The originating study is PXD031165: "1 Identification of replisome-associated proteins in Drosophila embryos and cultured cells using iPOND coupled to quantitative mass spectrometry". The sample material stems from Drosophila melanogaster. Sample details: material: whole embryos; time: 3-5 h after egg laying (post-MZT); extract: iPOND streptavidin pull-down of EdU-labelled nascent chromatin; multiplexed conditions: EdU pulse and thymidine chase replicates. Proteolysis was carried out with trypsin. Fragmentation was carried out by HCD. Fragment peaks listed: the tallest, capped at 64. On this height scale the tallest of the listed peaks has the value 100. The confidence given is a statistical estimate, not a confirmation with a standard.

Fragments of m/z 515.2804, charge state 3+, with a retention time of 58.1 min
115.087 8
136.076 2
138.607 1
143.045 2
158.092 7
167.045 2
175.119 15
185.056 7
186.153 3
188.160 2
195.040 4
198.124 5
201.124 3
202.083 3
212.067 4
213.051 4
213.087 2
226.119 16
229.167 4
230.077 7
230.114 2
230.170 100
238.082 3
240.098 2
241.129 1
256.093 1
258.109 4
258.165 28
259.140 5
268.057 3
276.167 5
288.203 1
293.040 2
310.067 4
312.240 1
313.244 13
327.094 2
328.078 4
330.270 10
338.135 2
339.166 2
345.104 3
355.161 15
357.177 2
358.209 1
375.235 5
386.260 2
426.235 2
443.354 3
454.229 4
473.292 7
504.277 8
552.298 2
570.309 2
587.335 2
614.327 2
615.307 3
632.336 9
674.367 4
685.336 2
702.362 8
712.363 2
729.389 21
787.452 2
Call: DNDK(tmt)LPQEVTR - almost certain
Formula: C62[13C]4H111N18[15N]O23
Mass error: -0.7 ppm
Explained intensity: 61%
Protein match: Ribosomal L1 domain-containing protein CG13096 (CG13096, Q9VLK2)
Taxon: Drosophila melanogaster
Neutral mass: 1542.819 Da
Order taken from the database: D1-N2
Peaks accounted for: y1 (175.119), y2 (276.167), y3 (375.235), y4 (504.277), y5 (632.336), y6 (729.389), b2 (230.077), b3 (345.104), b4 (702.362), y1-NH3 (158.092), y2-NH3 (259.140), y3-NH3 (358.209), y5-H2O (614.327), y5-NH3 (615.307), y6-NH3 (712.363), b2-H2O (212.067), b2-NH3 (213.051), b3-H2O (327.094), b3-NH3 (328.078), b4-NH3 (685.336), a2 (202.083), a4 (674.367), int QEV-H2O (339.166), int PQE (355.161), int QEV (357.177), int PQEV (454.229), int NDK(tmt) (587.335), whole tag (230.170)